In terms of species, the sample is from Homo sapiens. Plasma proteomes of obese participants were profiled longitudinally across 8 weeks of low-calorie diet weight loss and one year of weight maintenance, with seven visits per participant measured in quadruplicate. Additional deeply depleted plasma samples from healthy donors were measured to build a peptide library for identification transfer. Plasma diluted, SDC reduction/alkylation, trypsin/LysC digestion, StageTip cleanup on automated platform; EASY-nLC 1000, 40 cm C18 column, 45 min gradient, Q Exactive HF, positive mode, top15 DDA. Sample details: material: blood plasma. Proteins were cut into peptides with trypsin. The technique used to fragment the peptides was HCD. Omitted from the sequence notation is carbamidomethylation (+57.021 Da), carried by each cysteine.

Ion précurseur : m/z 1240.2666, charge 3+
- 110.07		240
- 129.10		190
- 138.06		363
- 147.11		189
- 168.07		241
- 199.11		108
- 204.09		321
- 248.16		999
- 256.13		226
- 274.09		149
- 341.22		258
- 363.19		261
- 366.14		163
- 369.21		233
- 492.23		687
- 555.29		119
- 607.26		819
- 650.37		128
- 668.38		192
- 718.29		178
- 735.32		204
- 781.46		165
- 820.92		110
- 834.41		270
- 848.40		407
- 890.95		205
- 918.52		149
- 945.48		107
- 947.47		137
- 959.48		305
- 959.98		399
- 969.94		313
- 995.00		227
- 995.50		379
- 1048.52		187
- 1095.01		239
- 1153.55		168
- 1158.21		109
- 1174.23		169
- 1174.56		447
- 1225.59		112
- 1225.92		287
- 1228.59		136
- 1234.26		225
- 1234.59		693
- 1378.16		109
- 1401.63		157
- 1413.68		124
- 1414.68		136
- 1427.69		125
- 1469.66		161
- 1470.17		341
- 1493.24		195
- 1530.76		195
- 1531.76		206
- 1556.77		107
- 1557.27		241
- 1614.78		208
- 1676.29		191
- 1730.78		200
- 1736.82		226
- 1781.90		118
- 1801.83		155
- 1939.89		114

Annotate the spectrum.
147.11,y(1)
248.16,y(2)
363.19,y(3)
492.23,y(4)
607.26,y(5)
735.32,y(6)
848.40,y(7)
947.47,y(8)
1048.52,y(9)
1413.68,y(12)
1730.78,y(15)
1801.83,y(16)
969.94,y(17)++
1095.01,y(19)++
1469.66,y(25)++
1174.23,y(30)+++
199.11,b(2)
256.13,b(3)
369.21,b(4)
555.29,b(5)
668.38,b(6)
781.46,b(7)
918.52,b(8)
1530.76,b(13)
834.41,b(14)++
890.95,b(15)++
959.48,b(16)++
995.00,b(17)++
1153.55,b(20)++
1556.77,b(27)++
129.10,y(1)-H2O
718.29,y(6)-NH3
650.37,b(6)-H2O
341.22,a(4)
1234.26,prec-H2O+++
1234.59,prec-NH3+++
110.07,H immonium
959.98,b(16)++ 13C
995.50,b(17)++ 13C
1174.56,y(30)+++ 13C
1414.68,y(12) 13C
1470.17,y(25)++ 13C
1531.76,b(13) 13C
1557.27,b(27)++ 13C

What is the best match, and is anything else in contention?
1) TPGIWLLHCHVTDHIHAGMETTYTVLQN[Deamidated]EDTK | 99%